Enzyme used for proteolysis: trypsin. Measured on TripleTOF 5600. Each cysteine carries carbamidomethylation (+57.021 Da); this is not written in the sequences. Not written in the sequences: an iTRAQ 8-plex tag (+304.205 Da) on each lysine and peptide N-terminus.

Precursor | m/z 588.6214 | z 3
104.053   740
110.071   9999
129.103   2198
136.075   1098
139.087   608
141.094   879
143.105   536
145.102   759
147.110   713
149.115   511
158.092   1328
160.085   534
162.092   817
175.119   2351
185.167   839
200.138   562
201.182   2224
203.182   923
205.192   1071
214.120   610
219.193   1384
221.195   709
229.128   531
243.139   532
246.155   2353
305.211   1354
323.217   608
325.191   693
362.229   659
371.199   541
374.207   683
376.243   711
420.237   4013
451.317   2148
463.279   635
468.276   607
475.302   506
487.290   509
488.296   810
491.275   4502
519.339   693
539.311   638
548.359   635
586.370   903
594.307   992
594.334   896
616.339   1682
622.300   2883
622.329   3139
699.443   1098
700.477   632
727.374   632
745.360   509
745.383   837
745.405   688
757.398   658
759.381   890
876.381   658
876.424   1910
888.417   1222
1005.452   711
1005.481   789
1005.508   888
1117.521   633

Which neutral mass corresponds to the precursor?
1762.842 Da, which is the difference m/z − 1.00728 multiplied by 3.

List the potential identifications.
DAMHEMEGAIEAR (90%)

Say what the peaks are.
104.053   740 [immonium M]
110.071   9999 [immonium H]
129.103   2198 [n/a]
136.075   1098 [n/a]
139.087   608 [n/a]
141.094   879 [n/a]
143.105   536 [n/a]
145.102   759 [n/a]
147.110   713 [n/a]
149.115   511 [n/a]
158.092   1328 [y1-NH3]
160.085   534 [n/a]
162.092   817 [n/a]
175.119   2351 [y1]
185.167   839 [n/a]
200.138   562 [n/a]
201.182   2224 [n/a]
203.182   923 [n/a]
205.192   1071 [n/a]
214.120   610 [n/a]
219.193   1384 [n/a]
221.195   709 [n/a]
229.128   531 [y2-NH3]
243.139   532 [n/a]
246.155   2353 [y2]
305.211   1354 [whole tag]
323.217   608 [n/a]
325.191   693 [n/a]
362.229   659 [n/a]
371.199   541 [n/a]
374.207   683 [n/a]
376.243   711 [n/a]
420.237   4013 [b1]
451.317   2148 [n/a]
463.279   635 [a2]
468.276   607 [n/a]
475.302   506 [n/a]
487.290   509 [n/a]
488.296   810 [n/a]
491.275   4502 [b2]
519.339   693 [n/a]
539.311   638 [n/a]
548.359   635 [n/a]
586.370   903 [n/a]
594.307   992 [n/a]
594.334   896 [n/a]
616.339   1682 [y6]
622.300   2883 [n/a]
622.329   3139 [n/a]
699.443   1098 [n/a]
700.477   632 [n/a]
727.374   632 [y7-H2O]
745.360   509 [n/a]
745.383   837 [y7]
745.405   688 [n/a]
757.398   658 [n/a]
759.381   890 [b4]
876.381   658 [n/a]
876.424   1910 [y8]
888.417   1222 [b5]
1005.452   711 [n/a]
1005.481   789 [y9]
1005.508   888 [n/a]
1117.521   633 [n/a]

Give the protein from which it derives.
NOP14 nucleolar protein (NOP14, A0ABI7ZU25), residues 514 to 526.

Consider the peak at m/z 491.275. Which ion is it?
What appears at m/z 491.275 is b2, namely the first 2 residues (DA), charge 1+.